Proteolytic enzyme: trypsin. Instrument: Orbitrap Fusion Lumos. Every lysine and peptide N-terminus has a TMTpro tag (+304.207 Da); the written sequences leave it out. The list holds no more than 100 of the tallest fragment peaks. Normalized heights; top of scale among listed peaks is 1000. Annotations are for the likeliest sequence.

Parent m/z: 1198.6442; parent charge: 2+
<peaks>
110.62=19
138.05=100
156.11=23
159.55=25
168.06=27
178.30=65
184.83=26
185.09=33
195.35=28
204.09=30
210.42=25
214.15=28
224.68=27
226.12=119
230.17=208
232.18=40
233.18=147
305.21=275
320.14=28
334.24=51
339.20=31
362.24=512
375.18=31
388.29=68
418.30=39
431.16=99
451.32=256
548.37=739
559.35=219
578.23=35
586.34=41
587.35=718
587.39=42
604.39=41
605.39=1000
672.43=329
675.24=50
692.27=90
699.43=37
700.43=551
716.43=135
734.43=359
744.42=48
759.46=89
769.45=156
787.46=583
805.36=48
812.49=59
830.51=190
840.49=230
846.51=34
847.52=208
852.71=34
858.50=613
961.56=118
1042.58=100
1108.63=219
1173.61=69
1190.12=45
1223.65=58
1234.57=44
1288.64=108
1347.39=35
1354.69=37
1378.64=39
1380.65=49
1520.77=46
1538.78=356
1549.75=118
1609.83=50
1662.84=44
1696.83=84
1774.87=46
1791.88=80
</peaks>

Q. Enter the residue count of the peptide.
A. The peptide has 17 residues.

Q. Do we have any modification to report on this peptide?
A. None to report.

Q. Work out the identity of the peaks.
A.
- 605.39: y3
- 548.37: y2
- 587.35: b3
- 858.50: b6
- 787.46: b5
- 700.43: b4
- 362.24: b1
- 734.43: y4
- 1538.78: y11
- 672.43: a4
- 305.21: tag ion
- 451.32: y1
- 840.49: b6-H2O
- 559.35: a3
- 1108.63: y7
- 847.52: y5
- 830.51: a6
- 769.45: b5-H2O
- 716.43: y4-H2O
- 226.12: int(PQ)
- 961.56: y6
- 1549.75: b12
- 1288.64: b10
- 1042.58: b8
- 431.16: int(PSMD)
- 692.27: int(PSMDFN)
- 759.46: a5
- 1791.88: b14
- 1173.61: b9
- 1223.65: y8
- 334.24: a1
- 1774.87: b14-NH3
- 1520.77: y11-H2O
- 1190.12: parent-NH3 2+
- 1662.84: b13
- 1354.69: y9
- 578.23: int(PSMDF)
- 185.09: int(PS)
- 339.20: int(PQI)

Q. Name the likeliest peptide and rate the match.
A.
1. GPQISAPSMDFNLEGPK (99%)

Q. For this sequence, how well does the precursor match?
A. The error is +1.5 ppm, given a calculated m/z of 1198.6424.

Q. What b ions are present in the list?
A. b1, b3, b4, b5, b6, b8, b9, b10, b12, b13 and b14.

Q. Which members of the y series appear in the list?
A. y1, y2, y3, y4, y5, y6, y7, y8, y9 and y11.

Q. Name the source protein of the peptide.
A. AHNAK nucleoprotein (Ahnak, E9Q616), residues 5224 to 5240.